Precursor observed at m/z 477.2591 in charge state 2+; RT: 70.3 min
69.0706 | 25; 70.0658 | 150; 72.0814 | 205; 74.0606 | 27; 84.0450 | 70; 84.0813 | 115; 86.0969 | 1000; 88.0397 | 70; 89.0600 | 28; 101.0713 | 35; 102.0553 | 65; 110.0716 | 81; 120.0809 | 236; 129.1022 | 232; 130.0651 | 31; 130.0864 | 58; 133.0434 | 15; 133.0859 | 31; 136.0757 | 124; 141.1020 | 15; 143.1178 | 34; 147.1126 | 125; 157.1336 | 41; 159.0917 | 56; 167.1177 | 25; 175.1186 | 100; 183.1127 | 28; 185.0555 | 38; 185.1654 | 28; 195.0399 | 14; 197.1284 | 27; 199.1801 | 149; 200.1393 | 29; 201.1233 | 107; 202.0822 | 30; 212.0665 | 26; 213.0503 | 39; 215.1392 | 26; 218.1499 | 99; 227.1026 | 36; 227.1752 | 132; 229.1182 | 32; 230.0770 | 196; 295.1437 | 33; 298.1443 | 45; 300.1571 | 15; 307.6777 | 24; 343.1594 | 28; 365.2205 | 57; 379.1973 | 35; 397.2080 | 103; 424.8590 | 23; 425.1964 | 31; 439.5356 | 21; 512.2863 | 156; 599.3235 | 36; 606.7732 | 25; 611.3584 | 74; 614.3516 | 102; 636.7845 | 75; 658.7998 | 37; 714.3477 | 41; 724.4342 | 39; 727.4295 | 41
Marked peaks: 147.1126 (y1 +K) | 218.1499 (y2 +A) | 365.2205 (y3 +F) | 512.2863 (y4 +F) | 611.3584 (y5 +V) | 724.4342 (y6 +L) | 230.0770 (b2 +DN) | 343.1594 (b3 +L) | 129.1022 (y1-H2O) | 130.0864 (y1-NH3) | 200.1393 (y2-H2O) | 201.1233 (y2-NH3) | 212.0665 (b2-H2O) | 213.0503 (b2-NH3) | 425.1964 (b4-NH3) | 88.0397 (a1) | 202.0822 (a2) | 295.1437 (FF internal) | 72.0814 (Imm-V) | 84.0813 (Imm-K-NH3) | 86.0969 (Imm-L/I) | 120.0809 (Imm-F)
Call: DNLVFFAK
Conf.: 99%
Runners-up: n/a
Modifications: none
Molecular formula: C46H68N10O12
Precursor error: +1.9 ppm
Cleavages seen: 6 of 7
Source protein: Prolyl endopeptidase (A0A7M7LLY6)
Protein positions: 334-341
Organism: Nasonia vitripennis
Neutral mass: 952.504 Da
Residues the ladder does not order: D1-N2

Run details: Origin (species): Nasonia vitripennis. Proteins were digested with trypsin. Note that the instrument was Q Exactive HF.